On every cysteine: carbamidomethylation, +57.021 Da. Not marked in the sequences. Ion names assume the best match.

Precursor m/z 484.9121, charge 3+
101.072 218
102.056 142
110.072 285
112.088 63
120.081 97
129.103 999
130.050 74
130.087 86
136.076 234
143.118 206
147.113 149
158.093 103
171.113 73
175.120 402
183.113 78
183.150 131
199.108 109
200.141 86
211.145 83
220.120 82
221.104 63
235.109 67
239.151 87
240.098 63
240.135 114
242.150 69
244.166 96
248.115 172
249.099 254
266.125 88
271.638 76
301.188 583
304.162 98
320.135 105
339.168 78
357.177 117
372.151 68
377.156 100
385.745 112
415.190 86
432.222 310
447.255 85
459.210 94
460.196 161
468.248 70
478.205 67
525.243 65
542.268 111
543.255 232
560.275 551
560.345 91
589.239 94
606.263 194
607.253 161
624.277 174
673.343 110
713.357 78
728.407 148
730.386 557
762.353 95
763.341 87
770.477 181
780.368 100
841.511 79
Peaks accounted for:
175.120  y1 +R
304.162  y2 +E
432.222  y3 +Q
560.275  y4 +Q
730.386  y6 +GL
266.125  b2 +QH
248.115  b5(2+) +AGT
624.277  b6 +E
780.368  b8 +VG
158.093  y1-NH3
415.190  y3-NH3
542.268  y4-H2O
543.255  y4-NH3
271.638  y4-H2O(2+)
713.357  y6-NH3
357.177  y6-NH3(2+)
249.099  b2-NH3
320.135  b3-NH3
377.156  b4-NH3
478.205  b5-NH3
606.263  b6-H2O
607.253  b6-NH3
762.353  b8-H2O
763.341  b8-NH3
101.072  a1
143.118  internal-GL-CO
171.113  internal-GL
242.150  internal-LQ
102.056  imm. E
110.072  imm. H
112.088  imm. R-NH3
Call: QHAGTEVGLQQER
Assignment confidence: firm
Chemical formula: C59H97N21O22
Precursor mass error: +1.9 ppm
Bonds covered: 9 of 12
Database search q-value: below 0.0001
Protein match: biotin synthase (bio-1, Q7RXK2)
Protein's organism: Neurospora crassa
Neutral mass: 1451.714 Da
Stretches of unproven order: Q1-H2, A3-T5

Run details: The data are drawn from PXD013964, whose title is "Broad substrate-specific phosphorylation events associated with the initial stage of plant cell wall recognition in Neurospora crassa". Species sampled: Neurospora crassa. Sample details: strain: FGSC 2489; genotype: wild type; medium: Vogel's salts, pre-grown on 2% sucrose; treatment: D-xylose; dose: 2 mM; time: 2 minute. Protein digestion was performed with trypsin. Analysis was carried out on Q Exactive.